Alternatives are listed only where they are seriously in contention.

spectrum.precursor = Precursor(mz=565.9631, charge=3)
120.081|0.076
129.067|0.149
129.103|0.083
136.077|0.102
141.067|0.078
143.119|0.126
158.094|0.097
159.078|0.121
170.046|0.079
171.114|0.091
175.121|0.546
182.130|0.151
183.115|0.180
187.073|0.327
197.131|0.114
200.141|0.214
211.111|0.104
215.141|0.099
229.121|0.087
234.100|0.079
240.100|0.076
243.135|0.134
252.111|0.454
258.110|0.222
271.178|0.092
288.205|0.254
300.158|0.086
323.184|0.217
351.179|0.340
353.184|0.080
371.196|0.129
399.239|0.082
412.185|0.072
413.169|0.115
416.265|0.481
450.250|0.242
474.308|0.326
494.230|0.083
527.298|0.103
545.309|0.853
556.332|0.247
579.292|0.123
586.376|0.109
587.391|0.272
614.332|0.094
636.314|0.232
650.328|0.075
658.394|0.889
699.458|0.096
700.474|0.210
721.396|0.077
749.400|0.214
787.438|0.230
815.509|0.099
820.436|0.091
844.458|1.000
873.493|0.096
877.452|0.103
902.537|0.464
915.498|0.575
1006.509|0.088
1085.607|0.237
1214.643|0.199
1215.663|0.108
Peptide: QELRFIQYWQER
Conf.: 98%
Modifications: none
Chemical formula: C78H114N22O21
Error: +8.6 ppm
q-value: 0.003
Precursor neutral mass: 1694.867 Da
Peak labels: 175.121 -> y1+ +R, 258.110 -> b2+ +QE, 371.196 -> b3+ +L, 527.298 -> b4+ +R, 158.094 -> y1-NH3+, 240.100 -> b2-H2O+, 353.184 -> b3-H2O+, 120.081 -> immonium F, 136.077 -> immonium Y
Likely co-fragmented peptide: QVSDLISVLR, charge 2, m/z 565.34; its peaks: 288.205 -> y2+, 474.308 -> y4+, 587.391 -> y5+, 700.474 -> y6+, 815.509 -> y7+, 902.537 -> y8+

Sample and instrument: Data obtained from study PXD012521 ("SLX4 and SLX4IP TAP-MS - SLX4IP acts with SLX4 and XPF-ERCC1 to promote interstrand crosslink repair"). The sample was taken from Homo sapiens. Recorded for this sample: strain: HEK293T; material: cells; treatment: mitomycin C; dose: 100 ng/ml; time: 24 h; extract: tandem affinity purification (streptavidin and S-protein beads). Enzyme used for proteolysis: trypsin. Spectra were acquired by HCD fragmentation; the instrument was Q Exactive.